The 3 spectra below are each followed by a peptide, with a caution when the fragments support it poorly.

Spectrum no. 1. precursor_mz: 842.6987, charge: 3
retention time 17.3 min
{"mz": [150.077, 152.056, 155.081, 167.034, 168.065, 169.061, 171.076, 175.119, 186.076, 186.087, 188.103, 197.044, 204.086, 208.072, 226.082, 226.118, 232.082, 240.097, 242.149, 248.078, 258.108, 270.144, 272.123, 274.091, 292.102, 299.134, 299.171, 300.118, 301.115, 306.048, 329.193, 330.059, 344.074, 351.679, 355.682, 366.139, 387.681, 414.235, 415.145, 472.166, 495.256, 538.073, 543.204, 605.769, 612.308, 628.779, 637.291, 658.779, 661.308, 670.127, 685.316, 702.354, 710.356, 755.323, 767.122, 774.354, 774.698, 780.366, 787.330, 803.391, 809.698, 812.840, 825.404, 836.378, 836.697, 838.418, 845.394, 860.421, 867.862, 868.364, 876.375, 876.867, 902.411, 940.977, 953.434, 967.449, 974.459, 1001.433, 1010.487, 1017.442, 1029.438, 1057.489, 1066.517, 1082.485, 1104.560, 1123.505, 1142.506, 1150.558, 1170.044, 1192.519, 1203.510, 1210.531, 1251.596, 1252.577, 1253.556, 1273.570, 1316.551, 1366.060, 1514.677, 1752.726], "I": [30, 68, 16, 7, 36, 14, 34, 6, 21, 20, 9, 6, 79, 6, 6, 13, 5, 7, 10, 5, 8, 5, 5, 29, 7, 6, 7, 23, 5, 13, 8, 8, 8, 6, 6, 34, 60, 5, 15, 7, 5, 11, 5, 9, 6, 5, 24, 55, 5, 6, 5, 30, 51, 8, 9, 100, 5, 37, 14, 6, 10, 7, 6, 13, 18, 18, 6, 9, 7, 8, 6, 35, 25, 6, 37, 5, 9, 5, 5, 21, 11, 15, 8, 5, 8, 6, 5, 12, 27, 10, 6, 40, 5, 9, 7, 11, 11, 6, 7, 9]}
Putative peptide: not identified
Observed mass: 2525.074 Da

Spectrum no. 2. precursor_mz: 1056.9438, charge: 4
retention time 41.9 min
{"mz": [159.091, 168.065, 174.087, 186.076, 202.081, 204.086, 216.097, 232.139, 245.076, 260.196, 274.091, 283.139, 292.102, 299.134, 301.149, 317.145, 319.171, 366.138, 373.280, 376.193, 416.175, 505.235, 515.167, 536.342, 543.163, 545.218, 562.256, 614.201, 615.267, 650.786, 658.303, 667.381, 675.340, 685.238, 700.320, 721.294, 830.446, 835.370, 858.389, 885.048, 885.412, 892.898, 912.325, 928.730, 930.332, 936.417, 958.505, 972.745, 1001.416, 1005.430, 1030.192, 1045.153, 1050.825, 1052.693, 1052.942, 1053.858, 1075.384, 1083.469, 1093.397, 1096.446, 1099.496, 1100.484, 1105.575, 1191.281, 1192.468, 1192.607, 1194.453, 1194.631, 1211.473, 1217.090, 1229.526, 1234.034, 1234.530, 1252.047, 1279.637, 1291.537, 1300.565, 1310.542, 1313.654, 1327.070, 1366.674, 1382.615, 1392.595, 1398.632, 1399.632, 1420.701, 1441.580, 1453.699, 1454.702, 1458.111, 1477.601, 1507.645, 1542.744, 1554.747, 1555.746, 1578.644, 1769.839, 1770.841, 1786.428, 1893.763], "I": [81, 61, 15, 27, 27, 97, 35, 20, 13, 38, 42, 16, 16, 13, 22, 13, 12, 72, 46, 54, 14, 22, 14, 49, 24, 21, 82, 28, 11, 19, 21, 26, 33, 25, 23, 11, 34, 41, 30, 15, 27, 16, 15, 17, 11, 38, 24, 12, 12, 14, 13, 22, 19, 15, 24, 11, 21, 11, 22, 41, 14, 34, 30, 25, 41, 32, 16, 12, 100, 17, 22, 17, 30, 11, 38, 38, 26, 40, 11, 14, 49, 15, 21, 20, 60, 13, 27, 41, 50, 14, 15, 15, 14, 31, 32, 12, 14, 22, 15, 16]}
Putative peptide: C[+39.9949]FDHAAGTSYVVGETWEKPYQGWMMVDC[+57.0215]TC[+57.0215]LGEGSGR, moderate
Observed mass: 4223.746 Da
Fragment matches: 159.09 -> Imm-W | 202.08 -> GSG internal | 232.14 -> y2 | 301.15 -> AAGT internal | 317.15 -> AGTS internal | 319.17 -> y3 | 376.19 -> y4 | 505.24 -> y5 | 515.17 -> a4 | 543.16 -> b4 | 562.26 -> y6 | 614.20 -> b5 | 675.34 -> y7 | 685.24 -> b6 | 721.29 -> y13(2+) | 835.37 -> y8 | 885.05 -> b23(3+) | 912.33 -> b9-H2O | 928.73 -> b24(3+) | 930.33 -> b9 | 936.42 -> y9 | 1005.43 -> b26(3+) | 1052.69 -> p-NH3(4+) | 1052.94 -> p-NH3(4+) isotope | 1075.38 -> b10-H2O | 1093.40 -> b10 | 1096.45 -> y10 | 1192.47 -> b11 | 1194.45 -> y11-NH3 | 1211.47 -> y11 | 1234.03 -> b22(2+) | 1234.53 -> b22(2+) isotope | 1291.54 -> b12 | 1310.54 -> y12 | 1327.07 -> b23(2+) | 1392.60 -> b24(2+) | 1441.58 -> y13 | 1458.11 -> b25(2+) | 1477.60 -> b14 | 1507.65 -> b26(2+) | 1578.64 -> b15 | 1893.76 -> b17

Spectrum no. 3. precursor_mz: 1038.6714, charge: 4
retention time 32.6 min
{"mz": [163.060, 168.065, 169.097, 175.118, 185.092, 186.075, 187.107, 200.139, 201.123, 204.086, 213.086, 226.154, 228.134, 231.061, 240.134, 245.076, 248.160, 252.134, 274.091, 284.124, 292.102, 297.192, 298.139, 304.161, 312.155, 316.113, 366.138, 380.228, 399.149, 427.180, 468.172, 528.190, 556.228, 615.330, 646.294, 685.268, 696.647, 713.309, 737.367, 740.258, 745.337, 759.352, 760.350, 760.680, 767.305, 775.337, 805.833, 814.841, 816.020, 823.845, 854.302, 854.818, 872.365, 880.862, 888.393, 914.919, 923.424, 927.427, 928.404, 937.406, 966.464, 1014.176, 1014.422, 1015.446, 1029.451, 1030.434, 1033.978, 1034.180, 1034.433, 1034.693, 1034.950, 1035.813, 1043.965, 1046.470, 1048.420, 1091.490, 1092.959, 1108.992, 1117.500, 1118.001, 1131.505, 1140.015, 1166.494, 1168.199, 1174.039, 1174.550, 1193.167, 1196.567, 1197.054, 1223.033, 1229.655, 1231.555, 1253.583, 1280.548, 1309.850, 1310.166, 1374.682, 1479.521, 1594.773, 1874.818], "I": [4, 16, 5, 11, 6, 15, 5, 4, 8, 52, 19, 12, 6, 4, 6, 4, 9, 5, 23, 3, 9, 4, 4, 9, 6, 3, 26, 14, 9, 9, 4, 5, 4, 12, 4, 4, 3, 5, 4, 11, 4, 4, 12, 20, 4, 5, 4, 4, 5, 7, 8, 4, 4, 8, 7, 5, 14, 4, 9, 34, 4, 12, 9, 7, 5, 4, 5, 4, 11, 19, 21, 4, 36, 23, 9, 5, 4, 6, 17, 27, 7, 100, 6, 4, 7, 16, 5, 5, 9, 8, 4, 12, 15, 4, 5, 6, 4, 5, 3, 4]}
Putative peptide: KPAT[+79.9663]PAEDDEDDDIDLFGS[+79.9663]DNEEEDKEAAQLREER, very strong
Theoretical neutral mass: 4150.6689 Da; Error: -3.0 ppm; Intensity explained: 33%; Observed mass: 4150.656 Da; Residues the ladder does not order: K1-P2, T4-P5, D8-D13, G18-D20, N21-E23, E24-D25, K26-E33
Fragment matches: 175.12 -> y1 | 226.15 -> b2 | 297.19 -> b3 | 298.14 -> PAE internal | 304.16 -> y2 | 316.11 -> AED internal | 380.23 -> b4-H3PO4 | 528.19 -> PAEDD internal | 615.33 -> y10(2+) | 646.29 -> b6 | 737.37 -> y12(2+) | 740.26 -> b13(2+) | 775.34 -> b7 | 854.30 -> b15(2+) | 872.37 -> b8-H2O | 914.92 -> y15-NH3(2+) | 923.42 -> y15(2+) | 1014.18 -> p-H3PO4(4+) | 1014.42 -> p-H3PO4(4+) isotope | 1015.45 -> y17-H3PO4(2+) | 1034.18 -> p-H2O(4+) | 1034.43 -> p-NH3(4+) | 1043.97 -> y18-H3PO4(2+) | 1092.96 -> y18(2+) | 1117.50 -> y19-H3PO4(2+) | 1118.00 -> y19-H3PO4(2+) isotope | 1166.49 -> y19(2+) | 1174.04 -> y20-H3PO4(2+) | 1174.55 -> y20-H3PO4(2+) isotope | 1193.17 -> y30(3+) | 1223.03 -> y20(2+) | 1229.66 -> y10 | 1231.56 -> y21-H3PO4(2+) | 1280.55 -> y21(2+) | 1479.52 -> b13

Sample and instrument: The enzyme used for digestion was trypsin. Fragmentation by HCD.